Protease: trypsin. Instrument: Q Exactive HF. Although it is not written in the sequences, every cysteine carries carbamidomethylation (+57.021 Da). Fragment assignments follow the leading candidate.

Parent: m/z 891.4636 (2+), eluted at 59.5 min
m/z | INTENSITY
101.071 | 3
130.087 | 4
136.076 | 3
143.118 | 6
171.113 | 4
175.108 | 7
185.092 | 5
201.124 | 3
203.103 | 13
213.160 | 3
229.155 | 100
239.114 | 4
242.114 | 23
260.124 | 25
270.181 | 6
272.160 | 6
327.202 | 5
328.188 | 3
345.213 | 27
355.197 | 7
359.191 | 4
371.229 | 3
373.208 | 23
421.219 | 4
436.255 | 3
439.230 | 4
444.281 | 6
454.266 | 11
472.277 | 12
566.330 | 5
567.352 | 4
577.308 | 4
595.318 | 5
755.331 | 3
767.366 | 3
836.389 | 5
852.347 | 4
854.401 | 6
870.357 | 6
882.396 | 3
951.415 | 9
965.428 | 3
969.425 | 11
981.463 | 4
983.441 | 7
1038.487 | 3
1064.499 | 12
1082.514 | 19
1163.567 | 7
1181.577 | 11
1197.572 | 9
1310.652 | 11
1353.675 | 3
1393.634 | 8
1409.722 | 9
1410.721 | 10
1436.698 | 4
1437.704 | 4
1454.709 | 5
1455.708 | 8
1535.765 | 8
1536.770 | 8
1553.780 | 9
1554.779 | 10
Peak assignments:
229.155 y2 +PI
566.330 y5 +HTV
1197.572 y12
1310.652 y13 +L
1409.722 y14 +V
203.103 b2 +TT
260.124 b3 +G
373.208 b4 +I
472.277 b5 +V
1353.675 b14
1454.709 b15 +T
1553.780 b16 +V
185.092 b2-18
242.114 b3-18
355.197 b4-18
454.266 b5-18
567.352 b6-18
1436.698 b15-18
1535.765 b16-18
175.108 a2
345.213 a4
444.281 a5
143.118 internal GI-28
171.113 internal GI
201.124 internal VT
213.160 internal IV
239.114 internal TH
270.181 internal GIV
272.160 internal TGI
328.188 internal VLD
371.229 internal TGIV
439.230 internal VTHT
1410.721 y14 isotope
1437.704 b15-18 isotope
1455.708 b15 isotope
1536.770 b16-18 isotope
1554.779 b16 isotope
Peptide call: TTGIVLDSGDGVTHTVPI
Assignment confidence: very strong, 99%
Modified residues: none | Calculated monoisotopic mass: 1780.9207 Da | Precursor error: -4.5 ppm | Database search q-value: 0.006 | Stretches of unproven order: D7-T13, P17-I18